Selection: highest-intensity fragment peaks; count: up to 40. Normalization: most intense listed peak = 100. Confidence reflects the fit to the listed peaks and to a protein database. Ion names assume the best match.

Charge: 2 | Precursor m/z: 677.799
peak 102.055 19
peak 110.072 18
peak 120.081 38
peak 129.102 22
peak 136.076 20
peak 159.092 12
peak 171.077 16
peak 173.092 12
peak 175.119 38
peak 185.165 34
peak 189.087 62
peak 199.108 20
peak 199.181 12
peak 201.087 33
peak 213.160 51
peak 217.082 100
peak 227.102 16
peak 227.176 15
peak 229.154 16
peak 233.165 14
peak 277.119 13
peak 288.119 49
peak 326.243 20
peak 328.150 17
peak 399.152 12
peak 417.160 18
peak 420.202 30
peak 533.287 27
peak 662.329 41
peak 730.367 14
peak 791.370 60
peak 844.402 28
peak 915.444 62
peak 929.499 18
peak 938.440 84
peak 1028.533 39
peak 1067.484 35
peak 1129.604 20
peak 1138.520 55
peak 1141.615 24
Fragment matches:
175.119	y1 +R
420.202	y3 +MN
533.287	y4 +I
662.329	y5 +E
791.370	y6 +E
938.440	y7 +F
1067.484	y8 +E
1138.520	y9 +A
217.082	b2 +SE
288.119	b3 +A
417.160	b4 +E
399.152	b4-H2O
189.087	a2
173.092	int. EA-CO
201.087	int. EA
277.119	int. EF
102.055	immonium E
120.081	immonium F
Top hit: SEAEFEEIMNR [99%]
Elemental formula: C56H87N15O22S; Bond coverage: 8 of 10

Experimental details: The sample is from Homo sapiens. Sample details: run type: fraction series; strain: Hep3B; material: cells; health: hepatocellular carcinoma; method: Q Exactive, data-dependent LC-MS/MS; fraction: fraction 19. The technique used to fragment the peptides was HCD.